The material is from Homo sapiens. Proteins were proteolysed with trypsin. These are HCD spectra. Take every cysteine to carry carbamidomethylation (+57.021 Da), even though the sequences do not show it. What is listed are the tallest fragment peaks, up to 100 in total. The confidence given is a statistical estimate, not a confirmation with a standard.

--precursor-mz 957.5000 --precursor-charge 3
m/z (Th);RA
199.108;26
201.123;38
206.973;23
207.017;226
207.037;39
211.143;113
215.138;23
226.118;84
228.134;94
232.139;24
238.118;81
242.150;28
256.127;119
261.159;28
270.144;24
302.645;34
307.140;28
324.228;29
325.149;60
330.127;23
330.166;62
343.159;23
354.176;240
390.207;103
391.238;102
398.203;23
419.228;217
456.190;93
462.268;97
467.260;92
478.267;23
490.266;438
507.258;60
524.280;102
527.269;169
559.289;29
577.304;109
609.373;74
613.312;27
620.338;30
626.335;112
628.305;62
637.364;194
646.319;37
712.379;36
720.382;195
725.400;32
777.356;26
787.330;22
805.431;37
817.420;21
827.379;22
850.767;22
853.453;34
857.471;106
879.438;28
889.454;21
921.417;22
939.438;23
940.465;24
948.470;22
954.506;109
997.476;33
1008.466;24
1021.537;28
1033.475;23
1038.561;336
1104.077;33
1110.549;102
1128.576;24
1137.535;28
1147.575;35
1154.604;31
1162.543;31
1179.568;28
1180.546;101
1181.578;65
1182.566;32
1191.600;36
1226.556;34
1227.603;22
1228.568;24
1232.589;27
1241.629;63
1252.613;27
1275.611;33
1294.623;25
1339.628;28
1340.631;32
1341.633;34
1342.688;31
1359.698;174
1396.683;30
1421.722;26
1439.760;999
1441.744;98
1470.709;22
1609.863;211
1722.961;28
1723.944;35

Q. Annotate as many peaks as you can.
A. internal-PT at 199.108 | internal-SL at 201.123 | internal-PI at 211.143 | internal-LT at 215.138 | internal-PQ at 226.118 | internal-QV at 228.134 | y2 at 232.139 | internal-PAS-H2O at 238.118 | internal-QI at 242.150 | internal-PAS at 256.127 | internal-PASS at 343.159 | internal-PQQ at 354.176 | y4 at 390.207 | b4 at 419.228 | a5 at 462.268 | internal-PQQI at 467.260 | b5 at 490.266 | internal-PQQIG at 524.280 | y5 at 527.269 | b6-H2O at 559.289 | b6 at 577.304 | y6 at 626.335 | internal-PQQIGI at 637.364 | b7-H2O at 646.319 | y14(2+) at 720.382 | y7 at 725.400 | b8-H2O at 777.356 | y16(2+) at 805.431 | y8 at 853.453 | y9 at 954.506 | y20(2+) at 1038.561 | y21(2+) at 1104.077 | y13 at 1342.688 | y14-H2O at 1421.722 | y14 at 1439.760 | y16 at 1609.863 | y17 at 1722.961

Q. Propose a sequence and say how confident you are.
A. [Gln->pyro-Glu]-QPIPASSMPQQIGIPTSSLTQVVHSAGR (almost certain, 98%)

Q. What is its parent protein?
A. Serine/threonine-protein kinase WNK1 (WNK1, Q9H4A3), residues 1229 to 1256.

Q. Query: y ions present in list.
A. y2, y4, y5, y6, y7, y8, y9, y13, y14, y16, y17, y20 and y21.

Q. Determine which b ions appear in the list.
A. b4, b5 and b6.

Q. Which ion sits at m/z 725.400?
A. Assignment for m/z 725.400: y7, i.e. the last 7 residues (VVHSAGR), charge 1+.